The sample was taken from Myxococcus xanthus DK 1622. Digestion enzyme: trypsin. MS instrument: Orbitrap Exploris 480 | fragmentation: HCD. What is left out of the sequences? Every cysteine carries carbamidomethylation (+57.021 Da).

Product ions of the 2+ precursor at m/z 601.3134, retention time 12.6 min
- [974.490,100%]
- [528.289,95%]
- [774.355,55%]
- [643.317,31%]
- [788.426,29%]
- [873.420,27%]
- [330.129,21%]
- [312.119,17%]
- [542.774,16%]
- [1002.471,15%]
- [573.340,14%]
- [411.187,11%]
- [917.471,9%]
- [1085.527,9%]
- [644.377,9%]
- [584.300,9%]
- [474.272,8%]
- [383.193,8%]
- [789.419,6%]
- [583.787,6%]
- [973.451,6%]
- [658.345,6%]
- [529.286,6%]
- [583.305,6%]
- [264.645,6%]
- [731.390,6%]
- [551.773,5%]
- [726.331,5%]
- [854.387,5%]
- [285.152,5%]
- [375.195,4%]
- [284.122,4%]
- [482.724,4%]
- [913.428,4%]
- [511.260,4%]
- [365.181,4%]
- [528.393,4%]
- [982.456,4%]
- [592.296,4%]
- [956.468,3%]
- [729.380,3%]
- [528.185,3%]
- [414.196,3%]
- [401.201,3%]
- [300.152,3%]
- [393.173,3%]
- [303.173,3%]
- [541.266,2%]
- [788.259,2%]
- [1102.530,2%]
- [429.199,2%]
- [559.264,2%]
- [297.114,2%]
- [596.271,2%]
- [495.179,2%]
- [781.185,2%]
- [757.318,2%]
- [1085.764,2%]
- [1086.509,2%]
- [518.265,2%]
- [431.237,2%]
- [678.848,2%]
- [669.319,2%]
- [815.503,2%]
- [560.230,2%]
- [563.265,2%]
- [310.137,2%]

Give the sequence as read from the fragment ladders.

Neutral precursor mass: 1200.612 Da, from m/z 601.3134 at charge 2+.

y ladder (C-terminus first), start = water + proton (19.018):
y 474.272: +455.254 = a stretch of undetermined residues
y 573.340: +99.068 = V
y 644.377: +71.037 = A
y 731.390: +87.013 = S
y 788.426: +57.036 = G
y 917.471: +129.045 = E
y 974.490: +57.019 = G
y 1102.530: +128.040 = Q
Remaining mass between the last y ion and MH+: 99.09 = V

b ions in order from the N-terminus, measured from a proton (1.007):
b 285.152: +284.145 = maybe F + H, or Q + R; order not shown
b 414.196: +129.044 = E
b 956.468: +542.272 = a stretch of undetermined residues
MH+ - H2O - last b ion: 227.14 = maybe A + R, or L/I + N, or Q + V; order not shown

b 956.468 plus y 474.272 differs from the neutral mass plus two protons by 228.11 = maybe D + L/I, or E + V, or M + P; order not shown

These singly charged ions give only part of the sequence: VQGEGSAV(228.11 Da)(227.14 Da).

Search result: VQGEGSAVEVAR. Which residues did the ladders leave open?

228.11: EV, 228.111 by calculation
227.14: AR, 227.138 by calculation
Peptide mass: 1200.610 Da (calculated).

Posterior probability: 0.99
Labelled peaks: 285.152 -> b3+; 414.196 -> b4+; 474.272 -> y4+; 542.774 -> y11-H2O++; 551.773 -> y11++; 573.340 -> y5+; 592.296 -> precursor-H2O++; 644.377 -> y6+; 731.390 -> y7+; 788.426 -> y8+; 917.471 -> y9+; 956.468 -> b10+; 974.490 -> y10+; 1085.527 -> y11-NH3+; 1102.530 -> y11+
Probable second peptide in the scan: EAEVMDPQQR, 2+, precursor 601.78. Ions: 330.129 -> b3+; 429.199 -> b4+; 431.237 -> y3+; 528.289 -> y4+; 643.317 -> y5+; 774.355 -> y6+; 873.420 -> y7+; 1002.471 -> y8+